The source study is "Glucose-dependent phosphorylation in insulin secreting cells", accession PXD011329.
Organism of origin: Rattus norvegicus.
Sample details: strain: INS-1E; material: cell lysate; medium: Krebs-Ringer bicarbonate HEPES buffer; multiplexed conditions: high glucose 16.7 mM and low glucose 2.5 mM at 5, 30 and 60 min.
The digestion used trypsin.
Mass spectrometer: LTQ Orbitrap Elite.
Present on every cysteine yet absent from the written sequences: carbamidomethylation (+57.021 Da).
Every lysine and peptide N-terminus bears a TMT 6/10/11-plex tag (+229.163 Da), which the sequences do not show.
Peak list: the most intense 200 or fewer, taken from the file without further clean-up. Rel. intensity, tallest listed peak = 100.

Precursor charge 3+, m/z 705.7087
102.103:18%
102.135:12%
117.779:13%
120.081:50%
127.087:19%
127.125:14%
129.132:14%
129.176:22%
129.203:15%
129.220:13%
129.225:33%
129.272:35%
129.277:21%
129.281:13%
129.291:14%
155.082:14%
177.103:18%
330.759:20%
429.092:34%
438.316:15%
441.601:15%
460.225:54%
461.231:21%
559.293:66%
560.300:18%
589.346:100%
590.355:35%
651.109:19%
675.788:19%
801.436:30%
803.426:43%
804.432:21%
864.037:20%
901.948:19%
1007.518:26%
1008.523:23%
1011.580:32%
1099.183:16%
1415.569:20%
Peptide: DDVPFFGPPLPDPAVFR
Chance of being right: 90%
Next best: nothing close
Modifications: only the fixed ones | Chemical formula: C99[13C]4H148N21[15N]O26 | Theoretical neutral mass: 2114.1040 Da | Precursor error: +0.1 ppm | Matched intensity: 58% | Cleavages seen: 7 of 16 | Protein match: Rap1 GTPase-activating protein (Rap1gap, A0A8I5ZN32) | Protein's organism: Rattus norvegicus | Observed mass: 2114.104 Da | Order not fixed by the main ion series: D1-D2, P4-F5, F6-G7, P9-L10, P11-D12, P13-R17
Peak identities: 120.081 immonium F | 127.087 internal GP-CO | 127.125 tag reporter | 129.132 tag reporter | 155.082 internal GP | 460.225 b2 | 461.231 b2 isotope | 559.293 b3 | 560.300 b3 isotope | 589.346 y5 | 590.355 y5 isotope | 801.436 y7 | 803.426 b5 | 804.432 b5 isotope | 1007.518 b7 | 1008.523 b7 isotope | 1011.580 y9